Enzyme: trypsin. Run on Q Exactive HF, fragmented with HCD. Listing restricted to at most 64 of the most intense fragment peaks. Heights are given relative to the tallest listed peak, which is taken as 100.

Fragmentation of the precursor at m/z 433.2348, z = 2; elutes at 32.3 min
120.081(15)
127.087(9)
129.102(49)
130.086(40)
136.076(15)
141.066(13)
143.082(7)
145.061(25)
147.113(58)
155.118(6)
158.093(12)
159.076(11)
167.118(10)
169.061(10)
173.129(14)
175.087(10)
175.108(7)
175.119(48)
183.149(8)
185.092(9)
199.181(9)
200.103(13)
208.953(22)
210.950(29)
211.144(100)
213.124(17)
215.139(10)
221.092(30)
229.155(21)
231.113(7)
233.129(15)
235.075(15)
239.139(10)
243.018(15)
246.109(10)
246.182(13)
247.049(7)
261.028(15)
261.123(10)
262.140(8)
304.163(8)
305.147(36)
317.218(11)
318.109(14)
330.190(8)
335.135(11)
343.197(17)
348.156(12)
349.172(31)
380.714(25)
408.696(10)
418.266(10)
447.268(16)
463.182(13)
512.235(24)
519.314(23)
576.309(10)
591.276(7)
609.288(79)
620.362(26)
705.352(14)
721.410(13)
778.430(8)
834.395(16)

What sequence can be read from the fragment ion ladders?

The neutral mass of the precursor (m/z 433.2348, 2+) is 864.455 Da.

From a start of water plus a proton (19.018), the y ions read from the C-terminal end:
y1 147.113: +128.095 = K
y2 246.182: +99.069 = V
y3 317.218: +71.036 = A
y4 418.266: +101.048 = T
y5 519.314: +101.048 = T
y6 620.362: +101.048 = T
y7 721.410: +101.048 = T
y8 778.430: +57.020 = G
Delta (MH+ - last y): 87.03 = S

b ladder (N-terminus first), start = proton (1.007):
b2 145.061: +144.054 = perhaps G + S (order unknown)
b3 246.109: +101.048 = T

The peptide in the match is SGTTTTAVK, at 864.455 Da by calculation.

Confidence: very strong
Explained peaks: 147.113 is y1 | 246.182 is y2 | 317.218 is y3 | 418.266 is y4 | 519.314 is y5 | 620.362 is y6 | 721.410 is y7 | 778.430 is y8 | 145.061 is b2 | 246.109 is b3 | 129.102 is y1-H2O | 130.086 is y1-NH3 | 229.155 is y2-NH3 | 380.714 is y8-H2O++